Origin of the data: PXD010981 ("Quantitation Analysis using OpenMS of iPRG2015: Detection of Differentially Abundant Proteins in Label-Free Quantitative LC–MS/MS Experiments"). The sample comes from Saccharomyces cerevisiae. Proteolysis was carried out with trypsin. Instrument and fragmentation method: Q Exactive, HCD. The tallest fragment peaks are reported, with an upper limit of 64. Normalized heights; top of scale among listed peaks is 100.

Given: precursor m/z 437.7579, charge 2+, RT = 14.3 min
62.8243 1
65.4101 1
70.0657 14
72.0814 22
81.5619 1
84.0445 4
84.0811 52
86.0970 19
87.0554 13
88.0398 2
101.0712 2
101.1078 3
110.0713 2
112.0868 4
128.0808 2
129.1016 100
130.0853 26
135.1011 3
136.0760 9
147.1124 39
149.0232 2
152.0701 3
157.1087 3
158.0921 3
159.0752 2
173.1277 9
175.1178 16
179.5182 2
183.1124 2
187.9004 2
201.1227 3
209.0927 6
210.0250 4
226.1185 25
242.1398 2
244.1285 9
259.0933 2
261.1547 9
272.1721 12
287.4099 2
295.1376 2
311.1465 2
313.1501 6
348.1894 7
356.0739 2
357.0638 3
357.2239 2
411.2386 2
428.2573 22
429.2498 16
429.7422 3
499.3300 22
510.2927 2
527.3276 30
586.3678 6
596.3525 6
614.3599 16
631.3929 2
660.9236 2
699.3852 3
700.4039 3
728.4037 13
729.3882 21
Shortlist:
1) RSIAVSNK [99%]
Modified residues: none; Chemical formula: C36H67N13O12; Precursor mass error: -2.2 ppm; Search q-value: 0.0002; Neutral mass: 873.501 Da; Residues whose order the peaks leave open: R1-I3
Assigned peaks: V immonium (72.0814), K-NH3 immonium (84.0811), L/I immonium (86.0970), N immonium (87.0554), K immonium (101.1078), R-NH3 immonium (112.0868), y1-H2O+ (129.1016), y1-NH3+ (130.0853), y1+ (147.1124), y2-NH3+ (244.1285), y2+ (261.1547), y3+ (348.1894), b3+ (357.2239), b4-NH3+ (411.2386), b4+ (428.2573), a5+ (499.3300), b5+ (527.3276), a6+ (586.3678), b6-H2O+ (596.3525), b6+ (614.3599), y7-H2O+ (700.4039), b7+ (728.4037)